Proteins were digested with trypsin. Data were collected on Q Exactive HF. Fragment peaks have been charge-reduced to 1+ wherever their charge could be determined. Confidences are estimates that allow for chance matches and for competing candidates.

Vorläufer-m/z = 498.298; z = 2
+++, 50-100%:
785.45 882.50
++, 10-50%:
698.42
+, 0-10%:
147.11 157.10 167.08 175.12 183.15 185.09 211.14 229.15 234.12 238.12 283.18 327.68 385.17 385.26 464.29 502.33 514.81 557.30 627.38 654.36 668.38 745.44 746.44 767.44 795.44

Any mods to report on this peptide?
No, none to report.

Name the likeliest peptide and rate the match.
IPSAELRPL (prob. 99%)

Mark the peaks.
* 157.10 = int(PS-CO)
* 167.08 = int(PS-H2O)
* 183.15 = a2
* 185.09 = int(PS)
* 211.14 = b2
* 229.15 = y2
* 385.17 = int(PSAE)
* 385.26 = y3
* 627.38 = y5
* 654.36 = int(PSAELR)
* 698.42 = y6
* 767.44 = b7
* 785.45 = y7
* 882.50 = y8

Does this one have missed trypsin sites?
None present.